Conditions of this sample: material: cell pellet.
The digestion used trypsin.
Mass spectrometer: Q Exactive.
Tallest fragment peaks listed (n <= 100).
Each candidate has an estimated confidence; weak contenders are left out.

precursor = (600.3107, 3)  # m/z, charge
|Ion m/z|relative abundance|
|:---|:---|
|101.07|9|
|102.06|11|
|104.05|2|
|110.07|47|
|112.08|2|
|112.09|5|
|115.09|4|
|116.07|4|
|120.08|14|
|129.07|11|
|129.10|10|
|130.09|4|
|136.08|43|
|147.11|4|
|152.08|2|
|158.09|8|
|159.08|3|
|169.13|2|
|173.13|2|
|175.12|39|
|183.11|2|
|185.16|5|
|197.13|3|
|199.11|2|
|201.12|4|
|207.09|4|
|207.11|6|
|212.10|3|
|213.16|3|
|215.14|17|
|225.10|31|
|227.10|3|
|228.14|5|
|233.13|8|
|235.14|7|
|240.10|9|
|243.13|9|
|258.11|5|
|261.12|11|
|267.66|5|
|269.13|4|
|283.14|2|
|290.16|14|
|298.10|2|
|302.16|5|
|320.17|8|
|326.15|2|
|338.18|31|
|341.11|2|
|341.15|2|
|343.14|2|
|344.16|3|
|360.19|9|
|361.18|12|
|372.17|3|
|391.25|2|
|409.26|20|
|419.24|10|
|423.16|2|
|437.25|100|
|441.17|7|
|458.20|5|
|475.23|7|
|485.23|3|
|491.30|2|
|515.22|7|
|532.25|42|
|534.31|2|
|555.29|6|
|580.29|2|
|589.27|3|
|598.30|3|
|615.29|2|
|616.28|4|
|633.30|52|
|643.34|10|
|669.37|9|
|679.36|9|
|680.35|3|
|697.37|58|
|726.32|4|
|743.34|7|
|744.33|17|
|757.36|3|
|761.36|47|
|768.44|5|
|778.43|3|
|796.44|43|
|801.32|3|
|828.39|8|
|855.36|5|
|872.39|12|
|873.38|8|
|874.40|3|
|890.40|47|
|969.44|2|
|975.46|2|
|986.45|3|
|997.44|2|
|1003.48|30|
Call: HSLVPYVIEQTGNGER
Est. probability: 99%
Mods: none | Precursor mass error: +5.2 ppm | Matched intensity: 81% | Bond coverage: 13 of 15 | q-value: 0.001 | Observed mass: 1797.910 Da | Order not shown by the fragments: H1-S2, G14-E15
Assigned peaks:
m/z 101.07: imm. Q
m/z 102.06: imm. E
m/z 110.07: imm. H
m/z 112.09: imm. R-NH3
m/z 136.08: imm. Y
m/z 158.09: y(1)-NH3+
m/z 159.08: internal TG
m/z 169.13: internal VP-CO
m/z 173.13: internal SL-CO
m/z 175.12: y(1)+
m/z 183.11: internal SL-H2O
m/z 185.16: internal LV-CO
m/z 197.13: internal VP
m/z 201.12: internal SL
m/z 207.09: b(2)-H2O+
m/z 213.16: internal LV
m/z 215.14: internal IE-CO
m/z 225.10: b(2)+
m/z 233.13: internal PY-CO
m/z 240.10: internal EQ-H2O
m/z 243.13: internal IE
m/z 258.11: internal EQ
m/z 261.12: internal PY
m/z 267.66: b(5)++
m/z 320.17: b(3)-H2O+
m/z 338.18: b(3)+
m/z 344.16: y(3)-NH3+
m/z 360.19: internal VPY
m/z 361.18: y(3)+
m/z 372.17: y(7)-H2O++
m/z 409.26: a(4)+
m/z 419.24: b(4)-H2O+
m/z 437.25: b(4)+
m/z 458.20: y(4)-NH3+
m/z 475.23: y(4)+
m/z 515.22: y(5)-NH3+
m/z 532.25: y(5)+
m/z 534.31: b(5)+
m/z 615.29: y(6)-H2O+
m/z 616.28: y(6)-NH3+
m/z 633.30: y(6)+
m/z 669.37: a(6)+
m/z 679.36: b(6)-H2O+
m/z 697.37: b(6)+
m/z 743.34: y(7)-H2O+
m/z 744.33: y(7)-NH3+
m/z 761.36: y(7)+
m/z 778.43: b(7)-H2O+
m/z 796.44: b(7)+
m/z 872.39: y(8)-H2O+
m/z 873.38: y(8)-NH3+
m/z 890.40: y(8)+
m/z 1003.48: y(9)+